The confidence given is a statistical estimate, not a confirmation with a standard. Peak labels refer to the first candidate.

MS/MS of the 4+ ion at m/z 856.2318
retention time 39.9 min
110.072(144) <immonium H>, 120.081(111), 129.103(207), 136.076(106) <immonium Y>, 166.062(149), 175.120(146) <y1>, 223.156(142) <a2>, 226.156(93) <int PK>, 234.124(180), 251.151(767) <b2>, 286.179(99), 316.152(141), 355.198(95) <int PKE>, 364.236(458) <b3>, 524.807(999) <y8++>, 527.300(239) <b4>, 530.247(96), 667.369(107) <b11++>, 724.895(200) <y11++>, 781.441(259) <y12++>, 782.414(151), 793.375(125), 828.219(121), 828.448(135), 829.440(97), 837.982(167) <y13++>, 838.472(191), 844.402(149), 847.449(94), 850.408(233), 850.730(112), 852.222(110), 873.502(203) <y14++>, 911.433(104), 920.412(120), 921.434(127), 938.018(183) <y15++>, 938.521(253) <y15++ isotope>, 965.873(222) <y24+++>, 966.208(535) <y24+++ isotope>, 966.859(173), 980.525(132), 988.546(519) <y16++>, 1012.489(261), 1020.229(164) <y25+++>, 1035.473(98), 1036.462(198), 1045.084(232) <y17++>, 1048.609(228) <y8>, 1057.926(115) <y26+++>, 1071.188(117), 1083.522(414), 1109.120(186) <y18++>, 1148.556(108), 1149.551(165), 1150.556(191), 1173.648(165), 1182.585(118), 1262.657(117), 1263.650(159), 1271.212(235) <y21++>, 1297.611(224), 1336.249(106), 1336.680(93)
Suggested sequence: LHLYPKEPVQQLTEAILWVDPQEHLIRR [99%]
Modified residues: none
Molecular formula: C158H249N43O42
Monoisotopic mass: 3420.8670 Da
Share of listed intensity explained: 55%
From protein: Outer-membrane lipoprotein carrier protein (DVU_1668, Q72BG8)
Neutral mass: 3420.898 Da
Order not fixed by the main ion series: L1-H2, P5-E7, P8-Q10, W18-D20, P21-R27
Probable co-eluting peptide: ISDVDVATEMTEFVR [z=2] - b3 316.15, b5 530.25, y7 911.43, y8 1012.49, y9 1083.52, y10 1182.59, y11 1297.61

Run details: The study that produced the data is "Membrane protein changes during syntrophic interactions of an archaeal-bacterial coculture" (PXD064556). The study covers Nitratidesulfovibrio vulgaris str. Hildenborough and Methanococcus maripaludis S2. The sample: material: whole cells; medium: CCMA medium, anaerobic, 37 °C; time: stationary phase. The proteins were cleaved with trypsin. Fragmentation: HCD; instrument: Orbitrap Exploris 480.